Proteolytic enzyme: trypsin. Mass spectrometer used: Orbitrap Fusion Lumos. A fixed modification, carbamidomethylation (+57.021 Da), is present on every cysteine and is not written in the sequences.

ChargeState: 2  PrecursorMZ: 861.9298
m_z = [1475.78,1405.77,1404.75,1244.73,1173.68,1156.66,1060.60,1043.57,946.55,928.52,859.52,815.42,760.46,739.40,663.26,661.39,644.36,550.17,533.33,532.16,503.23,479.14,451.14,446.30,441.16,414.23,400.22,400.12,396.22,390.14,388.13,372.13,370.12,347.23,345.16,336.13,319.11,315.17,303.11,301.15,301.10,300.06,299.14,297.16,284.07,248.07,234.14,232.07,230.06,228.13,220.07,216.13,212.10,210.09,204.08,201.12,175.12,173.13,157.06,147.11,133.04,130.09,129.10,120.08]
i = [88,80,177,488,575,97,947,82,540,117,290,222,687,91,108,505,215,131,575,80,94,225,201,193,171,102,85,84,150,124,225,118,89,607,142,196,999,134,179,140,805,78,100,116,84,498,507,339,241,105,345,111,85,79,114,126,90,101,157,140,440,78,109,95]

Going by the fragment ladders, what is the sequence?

The precursor, m/z 861.9298 with charge state 2+, has neutral mass 1721.845 Da.

y ladder from the C-terminus, baseline water + proton = 19.018:
y1 147.11: +128.09 = K
y2 234.14: +87.03 = S
y3 347.23: +113.09 = L/I
y4 446.30: +99.07 = V
y5 533.33: +87.03 = S
y6 661.39: +128.06 = Q
y7 760.46: +99.07 = V
y8 859.52: +99.06 = V
y9 946.55: +87.03 = S
y10 1060.60: +114.05 = N
y11 1173.68: +113.08 = L/I
y12 1244.73: +71.05 = A
y13 1404.75: +160.02 = C(+57.02)
y14 1475.78: +71.03 = A
MH+ exceeds the last y ion by 247.07, corresponding to tentatively C(+57.02) + S, order unknown

With a proton (1.007) as the starting point, the b ladder from the N-terminus reads:
b2 248.07: +247.06 = tentatively C(+57.02) + S, order unknown
b3 319.11: +71.04 = A
b4 479.14: +160.03 = C(+57.02)
b5 550.17: +71.03 = A
b6 663.26: +113.09 = L/I

Partial sequence: (247.06 Da)ACALNSVVQSVLSK. Leu and Ile weigh the same, so both are written L.

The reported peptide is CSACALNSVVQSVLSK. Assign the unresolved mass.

C[Carbamidomethyl]S accounts for the 247.06 gap (calc. 247.063).
The whole peptide comes to 1721.844 Da, against 1721.845 measured.

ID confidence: secure
Assigned peaks: y_1 at 147.11; y_2 at 234.14; y_3 at 347.23; y_4 at 446.30; y_5 at 533.33; y_6 at 661.39; y_7 at 760.46; y_8 at 859.52; y_9 at 946.55; y_10 at 1060.60; y_11 at 1173.68; y_12 at 1244.73; y_13 at 1404.75; y_14 at 1475.78; b_2 at 248.07; b_3 at 319.11; b_4 at 479.14; b_5 at 550.17; b_6 at 663.26; y_1-H2O at 129.10; y_1-NH3 at 130.09; y_2-H2O at 216.13; y_6-NH3 at 644.36; y_10-NH3 at 1043.57; y_11-NH3 at 1156.66; b_2-H2O at 230.06; b_3-H2O at 301.10; b_5-H2O at 532.16; a_1 at 133.04; a_2 at 220.07; a_4 at 451.14; internal LS-CO at 173.13; internal LS at 201.12; internal AC-CO at 204.08; internal LN at 228.13; internal AC at 232.07; internal LNS-H2O at 297.16; internal NSV at 301.15; internal ACA at 303.11; internal LNS at 315.17; internal CAL at 345.16; internal SACA at 390.14; internal NSVV at 400.22; internal LNSV at 414.23